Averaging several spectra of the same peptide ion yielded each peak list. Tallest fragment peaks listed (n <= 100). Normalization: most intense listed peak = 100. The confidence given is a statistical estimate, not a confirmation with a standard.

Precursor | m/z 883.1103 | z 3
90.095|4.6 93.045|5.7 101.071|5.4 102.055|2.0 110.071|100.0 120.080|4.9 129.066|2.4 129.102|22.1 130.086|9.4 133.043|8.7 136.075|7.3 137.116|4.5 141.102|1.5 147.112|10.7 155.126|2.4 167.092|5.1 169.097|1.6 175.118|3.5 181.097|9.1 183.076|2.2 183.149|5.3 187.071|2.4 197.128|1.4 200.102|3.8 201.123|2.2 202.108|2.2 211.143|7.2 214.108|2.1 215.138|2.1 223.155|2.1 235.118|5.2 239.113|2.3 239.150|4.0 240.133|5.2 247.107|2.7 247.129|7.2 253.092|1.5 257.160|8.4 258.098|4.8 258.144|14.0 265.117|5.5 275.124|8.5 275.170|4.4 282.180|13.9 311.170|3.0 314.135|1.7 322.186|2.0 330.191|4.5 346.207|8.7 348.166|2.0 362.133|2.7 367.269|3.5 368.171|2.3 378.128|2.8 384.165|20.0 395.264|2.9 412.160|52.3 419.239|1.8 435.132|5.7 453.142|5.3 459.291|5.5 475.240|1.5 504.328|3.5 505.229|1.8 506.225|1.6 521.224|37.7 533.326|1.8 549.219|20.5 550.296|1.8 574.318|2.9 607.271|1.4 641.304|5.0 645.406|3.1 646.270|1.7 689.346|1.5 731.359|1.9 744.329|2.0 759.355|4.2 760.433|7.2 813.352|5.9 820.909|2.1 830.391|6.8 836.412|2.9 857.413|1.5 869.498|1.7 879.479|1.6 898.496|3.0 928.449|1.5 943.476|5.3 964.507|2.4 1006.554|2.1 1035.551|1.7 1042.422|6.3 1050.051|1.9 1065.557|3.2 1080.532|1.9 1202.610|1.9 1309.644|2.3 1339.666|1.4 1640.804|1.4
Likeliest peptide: Q(-17.03)YHHPLAIHLDHHTKFDDIAQK
How sure: 99%
Competing matches: none in contention
Mods: cyclisation to pyroglutamate on Q1; Molecular formula: C121H175N35O33; Calculated monoisotopic mass: 2646.3092 Da; Matched intensity: 72%; Backbone bonds with an ion: 18 of 21; Source protein: D-tagatose-1,6-bisphosphate aldolase subunit GatY (gatY, P0C8J6); Position in protein: 72-93
Assigned peaks: y1 (147.112); y2 (275.170); y3 (346.207); y4 (459.291); y5 (574.318); y6 (689.346); y7 (836.412); y8 (964.507); y9 (1065.557); y10 (1202.610); y11 (1339.666); y18++ (1050.051); b3 (412.160); b4 (549.219); b5 (646.270); b6 (759.355); b7 (830.391); b8 (943.476); b9 (1080.532); y1-H2O (129.102); y1-NH3 (130.086); y2-H2O (257.160); y2-NH3 (258.144); a2 (247.107); a3 (384.165); a4 (521.224); a6 (731.359); PL-CO internal (183.149); AQ internal (200.102); PL internal (211.143); HP internal (235.118); HT internal (239.113); HH-CO internal (247.129); DH internal (253.092); HH internal (275.124); PLA internal (282.180); AIH internal (322.186); FDD internal (378.128); PLAI internal (395.264); HPLA internal (419.239); KFDD internal (506.225); PLAIHL internal (645.406); imm(Q) (101.071); imm(H) (110.071); imm(F) (120.080); imm(Y) (136.075)

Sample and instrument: organism=Escherichia coli. Frag. method: HCD.